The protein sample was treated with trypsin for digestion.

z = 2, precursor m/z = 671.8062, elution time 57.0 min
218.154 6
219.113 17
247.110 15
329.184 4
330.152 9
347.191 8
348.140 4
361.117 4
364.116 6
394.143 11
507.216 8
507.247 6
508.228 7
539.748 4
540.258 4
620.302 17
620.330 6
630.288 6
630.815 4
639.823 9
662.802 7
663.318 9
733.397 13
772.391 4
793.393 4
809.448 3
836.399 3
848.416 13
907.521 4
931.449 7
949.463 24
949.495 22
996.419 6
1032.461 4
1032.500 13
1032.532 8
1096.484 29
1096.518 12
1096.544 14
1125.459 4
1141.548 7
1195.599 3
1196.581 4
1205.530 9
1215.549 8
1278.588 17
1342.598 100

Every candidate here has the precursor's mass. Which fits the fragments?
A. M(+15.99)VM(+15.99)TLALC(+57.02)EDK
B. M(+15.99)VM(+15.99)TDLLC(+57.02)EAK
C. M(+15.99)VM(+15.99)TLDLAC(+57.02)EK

It is B, M(+15.99)VM(+15.99)TDLLC(+57.02)EAK. Match counts for b and y ions: 5 for A, 13 for B and 8 for C.

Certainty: almost certain
Labelled peaks: [(218.154, "y2"), (219.113, "a2"), (247.110, "b2"), (329.184, "y3-H2O"), (347.191, "y3"), (361.117, "internal C(+57.02)EA"), (364.116, "internal M(+15.99)TD"), (394.143, "b3"), (507.216, "y4"), (539.748, "y9-H2O++"), (620.302, "y5"), (662.802, "precursor-H2O++"), (733.397, "y6"), (772.391, "b7-CH4SO"), (836.399, "b7"), (848.416, "y7"), (931.449, "y8-H2O"), (949.463, "y8"), (996.419, "b8"), (1032.500, "y9-CH4SO"), (1096.518, "y9"), (1125.459, "b9"), (1342.598, "precursor")]